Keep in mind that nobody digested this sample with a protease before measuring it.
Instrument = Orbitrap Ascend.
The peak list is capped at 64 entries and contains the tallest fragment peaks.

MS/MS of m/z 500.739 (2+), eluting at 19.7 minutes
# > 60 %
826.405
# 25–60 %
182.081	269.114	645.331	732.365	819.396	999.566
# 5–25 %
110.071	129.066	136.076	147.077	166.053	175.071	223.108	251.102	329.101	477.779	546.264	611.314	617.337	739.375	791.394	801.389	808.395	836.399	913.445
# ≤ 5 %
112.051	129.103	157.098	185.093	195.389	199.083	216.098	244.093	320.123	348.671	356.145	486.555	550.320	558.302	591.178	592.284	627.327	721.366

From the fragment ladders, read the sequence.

The precursor at m/z 500.739 with charge 2+ has a neutral mass of 999.463 Da.

y ladder, starting at 19.018 for water plus a proton, read from the C-terminus:
y1 182.081: +163.063 = Y
y2 269.114: +87.033 = S
y3 356.145: +87.031 = S
y5 611.314: +255.169 = a gap (could be R + V, in either order)
y6 739.375: +128.061 = Q
y7 826.405: +87.030 = S
y8 913.445: +87.040 = S
What remains between the final y ion and the whole peptide (MH+)? 87.03 = S

b ions read from the N-terminal end; the starting point is a proton (1.007):
b2 175.071: +174.064 = a gap (could be A + C, or S + S, in either order)
b? 546.264: +371.193 = a gap that this step does not resolve
b? 645.331: +99.067 = V
b? 732.365: +87.034 = S
b? 819.396: +87.031 = S
Delta (MH+ - H2O - last b): 163.06 = Y

The complement of y 611.314 lies 156.10 from b 546.264: R

The matched peptide is SSSQRVSSY, calculated mass 999.462 Da.

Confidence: confident
Fragment annotation: 136.076 -> immonium Y | 147.077 -> a2+ | 175.071 -> b2+ | 182.081 -> y1+ | 216.098 -> SQ internal | 244.093 -> b3-H2O+ | 251.102 -> y2-H2O+ | 269.114 -> y2+ | 356.145 -> y3+ | 546.264 -> b5+ | 611.314 -> y5+ | 617.337 -> a6+ | 627.327 -> b6-H2O+ | 645.331 -> b6+ | 721.366 -> y6-H2O+ | 732.365 -> b7+ | 739.375 -> y6+ | 801.389 -> b8-H2O+ | 808.395 -> y7-H2O+ | 819.396 -> b8+ | 826.405 -> y7+ | 913.445 -> y8+